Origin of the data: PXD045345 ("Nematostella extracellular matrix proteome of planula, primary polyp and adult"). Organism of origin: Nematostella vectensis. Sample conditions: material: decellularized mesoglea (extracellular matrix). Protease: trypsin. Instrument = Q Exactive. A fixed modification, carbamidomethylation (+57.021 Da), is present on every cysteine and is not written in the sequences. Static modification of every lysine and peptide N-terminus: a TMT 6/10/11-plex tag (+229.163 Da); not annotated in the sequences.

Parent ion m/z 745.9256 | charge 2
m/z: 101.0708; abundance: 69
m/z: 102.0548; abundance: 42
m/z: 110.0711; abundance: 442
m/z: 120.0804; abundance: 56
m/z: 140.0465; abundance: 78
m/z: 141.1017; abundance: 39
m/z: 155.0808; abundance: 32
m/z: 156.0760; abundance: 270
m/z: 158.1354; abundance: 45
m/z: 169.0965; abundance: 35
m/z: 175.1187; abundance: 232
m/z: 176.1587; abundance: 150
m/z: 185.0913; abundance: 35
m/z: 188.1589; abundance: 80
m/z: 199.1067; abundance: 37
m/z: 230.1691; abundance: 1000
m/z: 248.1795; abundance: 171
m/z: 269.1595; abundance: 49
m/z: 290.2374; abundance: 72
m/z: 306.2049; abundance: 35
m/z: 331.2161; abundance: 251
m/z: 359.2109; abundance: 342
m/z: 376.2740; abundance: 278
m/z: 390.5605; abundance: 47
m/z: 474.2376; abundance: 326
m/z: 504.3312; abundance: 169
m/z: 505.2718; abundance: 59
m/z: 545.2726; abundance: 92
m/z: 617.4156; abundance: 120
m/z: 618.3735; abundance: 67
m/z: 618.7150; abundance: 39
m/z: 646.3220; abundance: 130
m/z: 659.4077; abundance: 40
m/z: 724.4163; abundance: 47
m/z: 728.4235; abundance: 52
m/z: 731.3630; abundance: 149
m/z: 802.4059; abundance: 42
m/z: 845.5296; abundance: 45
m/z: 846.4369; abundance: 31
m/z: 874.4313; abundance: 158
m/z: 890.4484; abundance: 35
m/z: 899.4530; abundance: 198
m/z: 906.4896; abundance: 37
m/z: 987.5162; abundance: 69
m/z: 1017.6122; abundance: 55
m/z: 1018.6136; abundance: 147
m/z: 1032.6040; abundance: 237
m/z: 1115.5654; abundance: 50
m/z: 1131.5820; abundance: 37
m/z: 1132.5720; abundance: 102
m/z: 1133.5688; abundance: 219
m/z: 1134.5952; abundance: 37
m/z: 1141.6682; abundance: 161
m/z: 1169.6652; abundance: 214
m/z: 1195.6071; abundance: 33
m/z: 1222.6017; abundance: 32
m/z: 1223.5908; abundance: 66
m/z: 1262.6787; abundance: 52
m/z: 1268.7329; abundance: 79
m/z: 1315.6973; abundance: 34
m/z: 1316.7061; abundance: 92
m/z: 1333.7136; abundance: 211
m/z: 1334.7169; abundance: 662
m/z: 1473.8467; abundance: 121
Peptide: EDATVEIQK (prob. 0.99)
Cleavages seen: 7 of 8 | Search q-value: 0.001 | Taxon: Nematostella vectensis | Precursor neutral mass: 1489.837 Da | Order taken from the database: V5-E6
Labelled peaks: 101.0708 immonium Q, 102.0548 immonium E, 230.1691 cleaved tag, 331.2161 a1, 359.2109 b1, 376.2740 y1, 474.2376 b2, 504.3312 y2, 545.2726 b3, 617.4156 y3, 646.3220 b4, 845.5296 y5, 846.4369 a6, 874.4313 b6, 987.5162 b7, 1017.6122 y7, 1115.5654 b8